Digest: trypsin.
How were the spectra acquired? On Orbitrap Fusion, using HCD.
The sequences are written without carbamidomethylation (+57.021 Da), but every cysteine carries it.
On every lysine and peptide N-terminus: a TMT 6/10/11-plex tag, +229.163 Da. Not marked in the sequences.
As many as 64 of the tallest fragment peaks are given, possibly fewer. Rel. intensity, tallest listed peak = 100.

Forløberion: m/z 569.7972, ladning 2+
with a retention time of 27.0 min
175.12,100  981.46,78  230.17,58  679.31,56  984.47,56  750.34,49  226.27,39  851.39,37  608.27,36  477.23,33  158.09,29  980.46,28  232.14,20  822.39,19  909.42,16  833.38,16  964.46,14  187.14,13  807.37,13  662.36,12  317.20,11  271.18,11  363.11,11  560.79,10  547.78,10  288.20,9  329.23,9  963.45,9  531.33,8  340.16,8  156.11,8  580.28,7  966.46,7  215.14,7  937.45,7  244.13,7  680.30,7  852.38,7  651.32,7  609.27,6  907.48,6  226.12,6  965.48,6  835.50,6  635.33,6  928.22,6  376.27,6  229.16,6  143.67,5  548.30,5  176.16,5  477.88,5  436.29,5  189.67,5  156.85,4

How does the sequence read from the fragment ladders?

A precursor at m/z 569.7972 with charge 2+ means a neutral mass of 1137.580 Da.

The y ladder begins at 19.018 (water plus a proton) and is read from the C-terminus:
y1 175.12: +156.10 = R
y2 288.20: +113.08 = L/I
y 531.33: +243.13 = possibly R + S (order not shown)
y 662.36: +131.03 = M
y 822.39: +160.03 = C(+57.02)
Step from the final y ion to the whole peptide (MH+): 316.20 = S with the terminal +229.16

b-ion ladder, read starting at the N-terminus, from a single proton (1.007):
b1 317.20: +316.19 = S with the terminal +229.16
b2 477.23: +160.03 = C(+57.02)
b3 608.27: +131.04 = M
b4 679.31: +71.04 = A
b5 750.34: +71.03 = A
b6 851.39: +101.05 = T
The gap from the last b ion to the whole peptide (MH+, less water) is 269.19, which corresponds to possibly L/I + R (order not shown)

The peptide in the match is SCMAATLR, at 1137.584 Da by calculation. The ladders do not distinguish L from I.

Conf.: 0.99
Identified fragments:
- 158.09: y1-17
- 175.12: y1
- 187.14: int(TL-28)
- 215.14: int(TL)
- 226.12: int(AAT-18)
- 230.17: cleaved tag
- 244.13: int(AAT)
- 271.18: y2-17
- 288.20: y2
- 317.20: b1
- 477.23: b2
- 531.33: y5
- 560.79: prec-18^2
- 580.28: a3
- 608.27: b3
- 651.32: a4
- 662.36: y6
- 679.31: b4
- 750.34: b5
- 822.39: y7
- 833.38: b6-18
- 851.39: b6